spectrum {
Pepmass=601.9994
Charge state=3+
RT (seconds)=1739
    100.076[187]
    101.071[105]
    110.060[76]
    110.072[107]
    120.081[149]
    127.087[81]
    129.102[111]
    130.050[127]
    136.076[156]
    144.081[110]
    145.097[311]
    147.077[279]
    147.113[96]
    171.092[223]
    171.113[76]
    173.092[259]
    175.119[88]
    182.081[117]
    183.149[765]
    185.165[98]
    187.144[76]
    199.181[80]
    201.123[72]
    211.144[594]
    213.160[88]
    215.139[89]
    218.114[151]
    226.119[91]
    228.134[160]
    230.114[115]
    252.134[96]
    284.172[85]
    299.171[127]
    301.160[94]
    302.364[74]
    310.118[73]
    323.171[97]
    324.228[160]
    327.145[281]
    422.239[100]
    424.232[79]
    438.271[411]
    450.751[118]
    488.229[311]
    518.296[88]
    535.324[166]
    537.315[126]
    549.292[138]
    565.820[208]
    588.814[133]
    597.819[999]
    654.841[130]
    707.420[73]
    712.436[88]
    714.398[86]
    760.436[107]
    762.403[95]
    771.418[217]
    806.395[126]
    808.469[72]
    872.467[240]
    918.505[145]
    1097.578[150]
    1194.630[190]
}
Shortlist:
- ATPIINPPQTGILGM[Oxidation]HK (near certain)
PTMs: oxidation on M15 | Chemical formula: C80H134N22O23S | Calculated monoisotopic mass: 1802.9713 Da | Cleavages seen: 11 of 16 | Specificity: one end was not made by the enzyme
Fragment assignments: 597.819: y11++, 438.271: internal PIIN, 145.097: a2, 488.229: y4, 173.092: b2, 872.467: y8, 771.418: y7, 565.820: y11-CH4SO++, 1194.630: y11, 535.324: internal PIINP, 324.228: internal PII, 1097.578: y10, 549.292: y10++, 588.814: y11-H2O++, 654.841: y12++, 537.315: y5-CH4SO, 129.102: y1-H2O, 110.072: imm H, 101.071: imm Q, 422.239: internal INPP, 323.171: internal PPQ, 147.113: y1, 252.134: b3-H2O, 301.160: y5++, 714.398: y6, 284.172: y2, 424.232: y4-CH4SO, 707.420: y7-CH4SO, 808.469: y8-CH4SO

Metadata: Derived from Legionella pneumophila. Enzymatic digestion was performed using trypsin. Instrument used: Q Exactive. Fragmentation used: HCD.